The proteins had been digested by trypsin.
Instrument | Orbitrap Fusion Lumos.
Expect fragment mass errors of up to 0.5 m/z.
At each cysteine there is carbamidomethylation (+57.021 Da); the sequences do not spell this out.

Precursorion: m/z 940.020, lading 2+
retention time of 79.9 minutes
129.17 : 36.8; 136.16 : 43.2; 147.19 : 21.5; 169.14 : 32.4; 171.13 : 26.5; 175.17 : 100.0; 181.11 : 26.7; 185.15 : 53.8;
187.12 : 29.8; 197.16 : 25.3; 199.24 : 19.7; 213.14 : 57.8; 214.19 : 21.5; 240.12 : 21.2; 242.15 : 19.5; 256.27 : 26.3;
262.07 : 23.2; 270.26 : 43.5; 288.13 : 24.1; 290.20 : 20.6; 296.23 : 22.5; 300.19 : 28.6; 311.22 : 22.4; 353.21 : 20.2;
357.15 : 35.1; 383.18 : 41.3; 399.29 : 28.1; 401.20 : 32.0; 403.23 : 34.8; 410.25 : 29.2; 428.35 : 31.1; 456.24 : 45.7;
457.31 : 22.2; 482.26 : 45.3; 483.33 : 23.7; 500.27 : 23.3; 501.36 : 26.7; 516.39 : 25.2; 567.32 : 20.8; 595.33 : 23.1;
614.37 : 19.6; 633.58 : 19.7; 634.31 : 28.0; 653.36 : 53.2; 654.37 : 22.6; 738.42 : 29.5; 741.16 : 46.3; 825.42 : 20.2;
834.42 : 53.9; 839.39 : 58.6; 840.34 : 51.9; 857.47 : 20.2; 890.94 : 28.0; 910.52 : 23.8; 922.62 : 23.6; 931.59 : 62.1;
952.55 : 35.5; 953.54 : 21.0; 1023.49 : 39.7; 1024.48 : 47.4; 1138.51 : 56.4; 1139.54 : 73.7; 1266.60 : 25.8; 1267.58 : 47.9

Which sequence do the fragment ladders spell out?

Precursor m/z 940.020 at 2+ works out to 1878.025 Da neutral mass.

We read the y series from the C-terminus, starting from water plus a proton (19.018):
y1 175.17: +156.15 = R
y2 290.20: +115.03 = D
y3 403.23: +113.03 = L/I
y4 516.39: +113.16 = L/I
y5 653.36: +136.97 = H
y 839.39: +186.03 = a gap (could be W, or A + D, or E + G, or S + V, in either order)
y 952.55: +113.16 = L/I
y 1023.49: +70.94 = A
y 1138.51: +115.02 = D
y 1266.60: +128.09 = K/Q
What remains between the final y ion and the whole peptide (MH+)? 612.43 = a stretch that the mass alone does not identify

In the b series, reading runs from the N-terminus and begins at a proton (1.007):
b2 213.14: +212.13 = a gap (could be D + P, or L/I + V, in either order)
b3 270.26: +57.12 = G
b4 399.29: +129.03 = E
b5 500.27: +100.98 = T

From b 500.27, y 1266.60 and the neutral mass: 113.17 = L/I

Together the steps give [212.13 Da]GETL(K/Q)DAL[186.03 Da]HLLDR, with each open stretch written as its mass. Leu and Ile weigh the same, so both are written L.

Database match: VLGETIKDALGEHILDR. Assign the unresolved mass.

VL accounts for the 212.13 gap (calc. 212.152).
GE accounts for the 186.03 gap (calc. 186.064).
Calculated mass 1878.021 Da; observed 1878.025 Da.

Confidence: confident
Matched peaks: 175.17 (y1), 185.15 (a2), 213.14 (b2), 242.15 (a3), 270.26 (b3), 290.20 (y2), 399.29 (b4), 403.23 (y3), 482.26 (b5-H2O), 500.27 (b5), 516.39 (y4), 595.33 (b6-H2O), 634.31 (y11^2+), 653.36 (y5), 654.37 (y5 13C), 741.16 (y13^2+), 834.42 (y15^2+), 839.39 (y7), 890.94 (y16^2+), 910.52 (b9-NH3), 952.55 (y8), 953.54 (y8 13C), 1023.49 (y9), 1138.51 (y10), 1266.60 (y11)